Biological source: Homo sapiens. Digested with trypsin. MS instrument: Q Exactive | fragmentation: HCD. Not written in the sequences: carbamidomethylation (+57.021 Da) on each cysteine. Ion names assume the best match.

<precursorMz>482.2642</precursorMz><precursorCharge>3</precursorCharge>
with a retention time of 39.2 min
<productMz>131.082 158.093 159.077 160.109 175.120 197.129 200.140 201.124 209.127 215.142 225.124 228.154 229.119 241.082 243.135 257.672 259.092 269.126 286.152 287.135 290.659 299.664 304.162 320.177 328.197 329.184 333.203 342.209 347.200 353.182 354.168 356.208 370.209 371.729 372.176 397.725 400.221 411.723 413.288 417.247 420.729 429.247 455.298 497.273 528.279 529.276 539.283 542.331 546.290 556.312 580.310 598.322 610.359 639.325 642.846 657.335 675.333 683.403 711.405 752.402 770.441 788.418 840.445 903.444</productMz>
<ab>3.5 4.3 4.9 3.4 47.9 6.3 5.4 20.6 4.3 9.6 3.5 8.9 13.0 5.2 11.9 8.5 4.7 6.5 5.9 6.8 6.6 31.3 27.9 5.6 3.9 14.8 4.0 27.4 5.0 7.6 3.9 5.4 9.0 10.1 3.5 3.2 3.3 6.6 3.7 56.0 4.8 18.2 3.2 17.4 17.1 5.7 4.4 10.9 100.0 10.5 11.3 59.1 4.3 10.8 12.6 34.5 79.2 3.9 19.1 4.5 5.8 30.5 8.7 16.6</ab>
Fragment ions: y1 175.120, y2 304.162, y3 417.247, y3^2 209.127, y4 546.290, y5 675.333, y6 788.418, b2 243.135, y1-NH3 158.093, y2-H2O 286.152, y2-NH3 287.135, y3-NH3 400.221, y4-H2O 528.279, b2-H2O 225.124, b5-NH3 639.325, a2 215.142, EE-H2O internal 241.082, EE internal 259.092, LEE-H2O internal 354.168, LEE internal 372.176
Best match: ELWARLEELER picked at isotope +1 - 90%
Monoisotopic mass: 1442.7518 Da